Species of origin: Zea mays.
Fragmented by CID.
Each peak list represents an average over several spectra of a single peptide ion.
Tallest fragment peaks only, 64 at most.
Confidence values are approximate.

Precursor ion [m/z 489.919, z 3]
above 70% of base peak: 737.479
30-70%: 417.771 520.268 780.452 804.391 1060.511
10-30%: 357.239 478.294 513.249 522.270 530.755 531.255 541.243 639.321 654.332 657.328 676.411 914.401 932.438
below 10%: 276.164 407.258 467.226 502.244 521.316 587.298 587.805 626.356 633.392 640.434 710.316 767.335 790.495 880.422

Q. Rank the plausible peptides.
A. FFIGAQFHPEFK
P(correct): 99%

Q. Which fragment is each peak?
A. 276.164 is y2-H2O, 502.244 is y8++, 520.268 is y4, 530.755 is y9++, 587.298 is y10++, 587.805 is y10++ isotope, 639.321 is y5-H2O, 657.328 is y5, 804.391 is y6, 932.438 is y7, 1060.511 is y9

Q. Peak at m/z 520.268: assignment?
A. That peak, m/z 520.268, is y4: the last 4 residues (PEFK), charge 1+.

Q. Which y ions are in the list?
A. y4, y5, y6, y7, y8, y9 and y10.